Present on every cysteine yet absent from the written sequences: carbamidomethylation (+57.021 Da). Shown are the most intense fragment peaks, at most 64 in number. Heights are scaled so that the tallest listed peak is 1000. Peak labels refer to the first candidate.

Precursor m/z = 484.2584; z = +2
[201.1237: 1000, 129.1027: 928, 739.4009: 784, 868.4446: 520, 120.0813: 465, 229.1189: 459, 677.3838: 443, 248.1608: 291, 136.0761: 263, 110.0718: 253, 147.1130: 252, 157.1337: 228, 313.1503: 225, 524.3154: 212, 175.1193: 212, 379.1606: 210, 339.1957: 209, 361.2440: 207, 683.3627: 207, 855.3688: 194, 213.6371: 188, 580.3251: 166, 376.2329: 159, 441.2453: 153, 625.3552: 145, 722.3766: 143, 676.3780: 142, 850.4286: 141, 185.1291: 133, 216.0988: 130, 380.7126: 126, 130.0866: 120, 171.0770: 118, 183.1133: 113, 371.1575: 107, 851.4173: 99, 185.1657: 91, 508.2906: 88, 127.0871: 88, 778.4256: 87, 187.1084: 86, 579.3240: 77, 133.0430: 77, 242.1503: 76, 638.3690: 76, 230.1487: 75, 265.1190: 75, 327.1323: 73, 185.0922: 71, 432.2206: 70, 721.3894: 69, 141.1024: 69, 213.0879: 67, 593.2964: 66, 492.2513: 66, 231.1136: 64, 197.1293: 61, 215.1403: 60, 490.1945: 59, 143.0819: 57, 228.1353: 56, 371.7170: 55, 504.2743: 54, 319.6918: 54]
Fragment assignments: 147.1130 y1, 248.1608 y2, 361.2440 y3, 625.3552 y5, 739.4009 y6, 868.4446 y7, 229.1189 b2, 129.1027 y1-18, 130.0866 y1-17, 230.1487 y2-18, 721.3894 y6-18, 722.3766 y6-17, 850.4286 y7-18, 851.4173 y7-17, 201.1237 a2, 197.1293 int. IT-18, 215.1403 int. IT, 216.0988 int. NT, 265.1190 int. TY, 379.1606 int. NTY, 136.0761 imm. Y
Plausible peptides:
  VENTYITK [very high, 99%]
PTMs: none
Chemical formula: C43H70N10O15
Calculated mass: 966.5022 Da
Precursor mass error: +0.0 ppm
Intensity explained: 52%
Backbone bonds with an ion: 6 of 7
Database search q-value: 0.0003
Precursor neutral mass: 966.502 Da

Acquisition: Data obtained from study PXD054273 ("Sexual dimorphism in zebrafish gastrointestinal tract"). Source species: Danio rerio. Experimental condition: material: gastrointestinal tract. The digest was prepared with trypsin. The mass spectrometer used was Q Exactive HF, with HCD as the fragmentation method.